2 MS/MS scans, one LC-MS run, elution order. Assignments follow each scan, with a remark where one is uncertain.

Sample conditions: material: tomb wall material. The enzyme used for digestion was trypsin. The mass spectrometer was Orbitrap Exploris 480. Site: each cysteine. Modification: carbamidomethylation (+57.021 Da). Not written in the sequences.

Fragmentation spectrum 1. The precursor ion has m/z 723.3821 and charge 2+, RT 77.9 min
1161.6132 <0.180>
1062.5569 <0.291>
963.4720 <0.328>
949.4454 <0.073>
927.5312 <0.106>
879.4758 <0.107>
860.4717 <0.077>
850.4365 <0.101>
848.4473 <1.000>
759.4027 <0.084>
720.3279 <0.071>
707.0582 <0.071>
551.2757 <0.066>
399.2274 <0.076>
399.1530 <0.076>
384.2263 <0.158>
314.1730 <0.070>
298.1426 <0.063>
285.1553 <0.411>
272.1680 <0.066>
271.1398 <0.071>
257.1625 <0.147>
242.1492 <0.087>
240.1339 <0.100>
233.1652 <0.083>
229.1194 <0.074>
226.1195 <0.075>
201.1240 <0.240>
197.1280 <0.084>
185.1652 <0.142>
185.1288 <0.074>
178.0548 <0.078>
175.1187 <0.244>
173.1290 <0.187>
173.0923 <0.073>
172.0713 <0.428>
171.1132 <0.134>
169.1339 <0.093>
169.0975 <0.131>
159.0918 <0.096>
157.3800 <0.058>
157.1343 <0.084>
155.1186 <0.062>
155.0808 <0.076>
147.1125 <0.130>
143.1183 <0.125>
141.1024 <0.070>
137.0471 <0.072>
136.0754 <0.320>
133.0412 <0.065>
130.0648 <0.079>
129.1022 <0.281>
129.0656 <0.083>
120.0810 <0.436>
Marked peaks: 129.10 [y1-H2O], 143.12 [a2], 147.11 [y1], 171.11 [b2], 257.16 [a3], 285.16 [b3], 384.23 [b4], 963.47 [y9], 1062.56 [y10], 1161.61 [y11]
Best hit: VANVVINQTASDSK - favoured, 75%

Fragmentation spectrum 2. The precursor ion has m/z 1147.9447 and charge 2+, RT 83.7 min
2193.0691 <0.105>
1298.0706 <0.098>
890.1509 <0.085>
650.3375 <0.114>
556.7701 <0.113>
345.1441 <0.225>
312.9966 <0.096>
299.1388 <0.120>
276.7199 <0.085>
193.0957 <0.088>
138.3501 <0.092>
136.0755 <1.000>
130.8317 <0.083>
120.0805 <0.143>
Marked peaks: 120.08 [imm F], 136.08 [imm Y], 345.14 [y2]
Best hit: SLYGCGYGCGSGYGSGFGYYY - uncertain, 60%